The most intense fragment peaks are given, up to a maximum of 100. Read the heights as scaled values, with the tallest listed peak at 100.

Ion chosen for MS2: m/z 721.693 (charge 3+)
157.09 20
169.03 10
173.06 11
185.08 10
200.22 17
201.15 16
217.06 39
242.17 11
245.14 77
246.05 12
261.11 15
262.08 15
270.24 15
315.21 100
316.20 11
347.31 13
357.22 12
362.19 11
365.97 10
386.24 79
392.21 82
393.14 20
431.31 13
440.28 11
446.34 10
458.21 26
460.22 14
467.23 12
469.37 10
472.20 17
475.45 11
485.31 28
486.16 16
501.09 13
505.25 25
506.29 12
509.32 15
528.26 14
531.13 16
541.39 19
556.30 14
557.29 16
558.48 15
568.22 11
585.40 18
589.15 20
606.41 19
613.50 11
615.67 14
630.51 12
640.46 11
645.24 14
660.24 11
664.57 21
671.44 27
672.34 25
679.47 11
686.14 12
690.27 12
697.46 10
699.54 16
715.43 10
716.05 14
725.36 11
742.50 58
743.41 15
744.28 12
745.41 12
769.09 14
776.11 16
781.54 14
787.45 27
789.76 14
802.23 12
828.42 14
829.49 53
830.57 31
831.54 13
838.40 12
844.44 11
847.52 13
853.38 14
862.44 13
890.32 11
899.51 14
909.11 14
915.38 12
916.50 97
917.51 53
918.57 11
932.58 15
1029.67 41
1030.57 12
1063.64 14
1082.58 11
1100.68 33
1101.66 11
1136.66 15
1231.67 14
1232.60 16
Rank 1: DEFLTGPTAMAISSADAVAPAK 0.99
Modifications: none | Formula: C94H151N23O33S | Calculated mass: 2162.0565 Da | Matched intensity: 48% | Protein: Large ribosomal subunit protein uL10 (rplJ, B8I5N0) | Protein positions: 74-95 | Protein's organism: Ruminiclostridium cellulolyticum | Measured neutral mass: 2162.057 Da
Peak annotations:
- 200.22: y2-H2O
- 217.06: a2
- 245.14: b2
- 315.21: y3
- 386.24: y4
- 392.21: b3
- 393.14: b3 M+1
- 485.31: y5
- 505.25: b4
- 606.41: b5
- 671.44: y7
- 716.05: prec-H2O(3+)
- 742.50: y8
- 743.41: y8 M+1
- 829.49: y9
- 830.57: y9 M+1
- 899.51: y10-NH3
- 916.50: y10
- 917.51: y10 M+1
- 932.58: b9
- 1029.67: y11
- 1030.57: y11 M+1
- 1100.68: y12
- 1101.66: y12 M+1
- 1231.67: y13

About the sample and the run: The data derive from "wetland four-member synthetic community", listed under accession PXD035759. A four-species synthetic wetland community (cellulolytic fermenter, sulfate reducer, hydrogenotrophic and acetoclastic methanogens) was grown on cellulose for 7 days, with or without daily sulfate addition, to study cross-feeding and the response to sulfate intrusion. The sample: organism: Ruminiclostridium cellulolyticum + Desulfovibrio vulgaris + Methanospirillum hungatei + Methanosaeta concilii; strain: H10 + Hildenborough + JF-1 + GP6; material: cells (quad-culture cell pellet); medium: modified VM medium with 10 g/L cellulose. The proteins were cleaved with trypsin. MS2 spectra: HCD, acquired on LTQ Orbitrap Elite. The fragment scans are low resolution (about ±0.5 m/z).